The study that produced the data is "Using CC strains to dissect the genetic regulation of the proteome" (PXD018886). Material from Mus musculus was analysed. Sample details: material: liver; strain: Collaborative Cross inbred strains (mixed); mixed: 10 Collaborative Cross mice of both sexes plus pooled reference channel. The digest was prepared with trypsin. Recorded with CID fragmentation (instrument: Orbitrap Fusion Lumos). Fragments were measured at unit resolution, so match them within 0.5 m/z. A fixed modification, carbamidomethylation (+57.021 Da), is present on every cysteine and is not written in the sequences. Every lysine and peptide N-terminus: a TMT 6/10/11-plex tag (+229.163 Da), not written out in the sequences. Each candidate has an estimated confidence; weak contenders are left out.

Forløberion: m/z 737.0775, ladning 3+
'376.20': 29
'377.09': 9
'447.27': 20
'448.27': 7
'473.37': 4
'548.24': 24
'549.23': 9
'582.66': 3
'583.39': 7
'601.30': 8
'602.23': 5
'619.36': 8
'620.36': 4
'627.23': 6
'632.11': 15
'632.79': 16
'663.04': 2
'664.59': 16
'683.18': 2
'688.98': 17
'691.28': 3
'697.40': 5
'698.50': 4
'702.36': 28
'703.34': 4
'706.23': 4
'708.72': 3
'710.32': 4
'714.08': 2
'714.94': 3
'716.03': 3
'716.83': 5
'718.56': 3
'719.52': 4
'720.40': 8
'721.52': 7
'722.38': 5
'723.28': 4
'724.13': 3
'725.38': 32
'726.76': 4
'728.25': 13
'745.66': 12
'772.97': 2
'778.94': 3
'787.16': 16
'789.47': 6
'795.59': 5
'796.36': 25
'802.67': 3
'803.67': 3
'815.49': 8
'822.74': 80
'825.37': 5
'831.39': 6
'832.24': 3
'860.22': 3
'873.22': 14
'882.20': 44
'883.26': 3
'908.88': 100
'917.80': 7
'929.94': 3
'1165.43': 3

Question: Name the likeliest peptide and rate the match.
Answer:
1. DAMELPDYVLLTATAK - 0.99

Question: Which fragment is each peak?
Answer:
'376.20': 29 y1
'377.09': 9 y1 M+1
'447.27': 20 y2
'448.27': 7 y2 M+1
'473.37': 4 unknown
'548.24': 24 y3
'549.23': 9 y3 M+1
'582.66': 3 unknown
'583.39': 7 unknown
'601.30': 8 y4-H2O
'602.23': 5 unknown
'619.36': 8 y4
'620.36': 4 y4 M+1
'627.23': 6 unknown
'632.11': 15 unknown
'632.79': 16 b9++
'663.04': 2 unknown
'664.59': 16 unknown
'683.18': 2 unknown
'688.98': 17 b10++
'691.28': 3 unknown
'697.40': 5 unknown
'698.50': 4 unknown
'702.36': 28 unknown
'703.34': 4 unknown
'706.23': 4 unknown
'708.72': 3 unknown
'710.32': 4 unknown
'714.08': 2 unknown
'714.94': 3 unknown
'716.03': 3 unknown
'716.83': 5 unknown
'718.56': 3 unknown
'719.52': 4 unknown
'720.40': 8 y5
'721.52': 7 unknown
'722.38': 5 unknown
'723.28': 4 unknown
'724.13': 3 unknown
'725.38': 32 unknown
'726.76': 4 unknown
'728.25': 13 unknown
'745.66': 12 b11++
'772.97': 2 unknown
'778.94': 3 unknown
'787.16': 16 b12-H2O++
'789.47': 6 b5
'795.59': 5 unknown
'796.36': 25 b12++
'802.67': 3 unknown
'803.67': 3 unknown
'815.49': 8 y6-H2O
'822.74': 80 unknown
'825.37': 5 unknown
'831.39': 6 unknown
'832.24': 3 unknown
'860.22': 3 unknown
'873.22': 14 unknown
'882.20': 44 b14++
'883.26': 3 unknown
'908.88': 100 b15-H2O++ or b15-NH3++
'917.80': 7 unknown
'929.94': 3 unknown
'1165.43': 3 unknown

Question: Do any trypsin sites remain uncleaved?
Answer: None present.